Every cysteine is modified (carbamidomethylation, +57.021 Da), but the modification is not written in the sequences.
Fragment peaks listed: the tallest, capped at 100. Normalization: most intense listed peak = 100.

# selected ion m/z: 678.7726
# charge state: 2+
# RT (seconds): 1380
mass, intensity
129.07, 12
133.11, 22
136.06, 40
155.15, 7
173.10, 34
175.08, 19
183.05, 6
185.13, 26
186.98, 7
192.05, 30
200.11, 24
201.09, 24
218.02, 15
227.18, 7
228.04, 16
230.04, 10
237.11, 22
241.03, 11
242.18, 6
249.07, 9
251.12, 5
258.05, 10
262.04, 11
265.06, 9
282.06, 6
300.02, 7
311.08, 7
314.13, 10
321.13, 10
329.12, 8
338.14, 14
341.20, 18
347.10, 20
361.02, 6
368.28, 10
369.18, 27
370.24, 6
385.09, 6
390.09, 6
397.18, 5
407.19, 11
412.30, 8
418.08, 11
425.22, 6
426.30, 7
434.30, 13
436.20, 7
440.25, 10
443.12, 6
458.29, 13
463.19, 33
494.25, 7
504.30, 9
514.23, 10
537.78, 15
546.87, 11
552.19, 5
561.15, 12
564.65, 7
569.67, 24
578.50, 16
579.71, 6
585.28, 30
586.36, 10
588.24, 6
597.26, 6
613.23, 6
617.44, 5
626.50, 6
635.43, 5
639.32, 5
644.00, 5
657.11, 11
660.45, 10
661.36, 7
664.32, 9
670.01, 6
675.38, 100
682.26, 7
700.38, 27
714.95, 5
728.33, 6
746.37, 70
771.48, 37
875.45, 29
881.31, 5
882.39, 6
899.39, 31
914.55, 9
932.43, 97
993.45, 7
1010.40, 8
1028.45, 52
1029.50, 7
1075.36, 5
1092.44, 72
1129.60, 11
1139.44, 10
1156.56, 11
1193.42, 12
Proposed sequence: YTCGEAPDYDR[Label:13C(6)15N(4)] [near certain]
Mass error: -1.5 ppm
Cleavages seen: 8 of 10
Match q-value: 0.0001
Protein's organism: Homo sapiens
Residues the ladder does not order: P7-D8, Y9-D10
Peaks accounted for: 185.13 -> y1, 237.11 -> a2, 265.06 -> b2, 338.14 -> y5^2, 397.18 -> a3, 407.19 -> b3-H2O, 425.22 -> b3, 463.19 -> y3, 546.87 -> y9^2, 597.26 -> y10^2, 664.32 -> b6-H2O, 675.38 -> y5, 682.26 -> b6, 728.33 -> y6-H2O, 746.37 -> y6, 875.45 -> y7, 932.43 -> y8, 1075.36 -> y9-NH3, 1092.44 -> y9, 1193.42 -> y10

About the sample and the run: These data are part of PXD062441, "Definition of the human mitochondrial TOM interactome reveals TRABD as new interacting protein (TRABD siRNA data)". The origin of the sample is Homo sapiens. Recorded for this sample: strain: HEK293 Flp-In T-REx; material: whole cell lysate; medium: SILAC DMEM high glucose with 10% dialyzed FBS; time: 72 h after siRNA transfection; silac mix: TRABD siRNA versus non-targeting siRNA. Proteins were proteolysed with trypsin. Fragmentation: HCD; instrument: Orbitrap Ascend. Fragments were measured at unit resolution, so match them within 0.5 m/z.